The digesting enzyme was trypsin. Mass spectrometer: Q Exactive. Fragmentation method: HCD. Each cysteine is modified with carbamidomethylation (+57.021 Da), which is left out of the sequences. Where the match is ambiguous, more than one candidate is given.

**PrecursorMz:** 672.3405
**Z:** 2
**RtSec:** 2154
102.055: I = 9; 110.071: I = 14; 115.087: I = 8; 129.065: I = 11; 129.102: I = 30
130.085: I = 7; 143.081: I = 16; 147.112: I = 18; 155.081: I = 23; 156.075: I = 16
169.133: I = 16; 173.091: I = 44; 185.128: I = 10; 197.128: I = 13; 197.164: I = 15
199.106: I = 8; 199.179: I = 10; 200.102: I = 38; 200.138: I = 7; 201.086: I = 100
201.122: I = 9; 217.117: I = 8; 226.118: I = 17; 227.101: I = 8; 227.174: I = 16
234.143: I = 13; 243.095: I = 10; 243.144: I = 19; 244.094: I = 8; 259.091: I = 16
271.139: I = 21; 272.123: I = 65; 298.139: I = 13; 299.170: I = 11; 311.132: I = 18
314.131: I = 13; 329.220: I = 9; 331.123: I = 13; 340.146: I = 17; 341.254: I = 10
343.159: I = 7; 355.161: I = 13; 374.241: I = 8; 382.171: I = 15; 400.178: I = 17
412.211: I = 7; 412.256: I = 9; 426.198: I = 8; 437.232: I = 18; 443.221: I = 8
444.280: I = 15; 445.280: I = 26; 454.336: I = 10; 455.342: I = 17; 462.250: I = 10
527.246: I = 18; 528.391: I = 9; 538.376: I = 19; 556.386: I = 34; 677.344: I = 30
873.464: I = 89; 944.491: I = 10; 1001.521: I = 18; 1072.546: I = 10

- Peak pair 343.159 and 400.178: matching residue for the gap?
  The gap is 57.019, which matches glycine (G), residue mass 57.021.

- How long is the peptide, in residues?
  14 residues in total.

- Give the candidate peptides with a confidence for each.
  AEAAGAPVSQDLSK [firm]

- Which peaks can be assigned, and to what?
  147.112 [y1], 234.143 [y2], 462.250 [y4], 677.344 [y6], 873.464 [y8], 437.232 [y8++], 944.491 [y9], 1001.521 [y10], 1072.546 [y11], 201.086 [b2], 272.123 [b3], 343.159 [b4], 400.178 [b5], 129.102 [y1-H2O], 130.085 [y1-NH3], 217.117 [y2-NH3], 329.220 [y3-H2O], 382.171 [b5-H2O], 173.091 [a2], 115.087 [internal AA-CO], 129.065 [internal AG], 143.081 [internal AA], 169.133 [internal PV-CO], 197.128 [internal PV], 200.102 [internal AAG], 201.122 [internal LS], 226.118 [internal GAP], 244.094 [internal QD], 271.139 [internal AAGA], 331.123 [internal SQD], 527.246 [internal PVSQD], 102.055 [Imm-E]

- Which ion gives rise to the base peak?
  The ion b2 gives the peak at m/z 201.086; it corresponds to the first 2 residues (AE), charge 1+.

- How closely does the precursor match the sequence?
  Referenced to the computed m/z of 672.3437, the error is -4.8 ppm.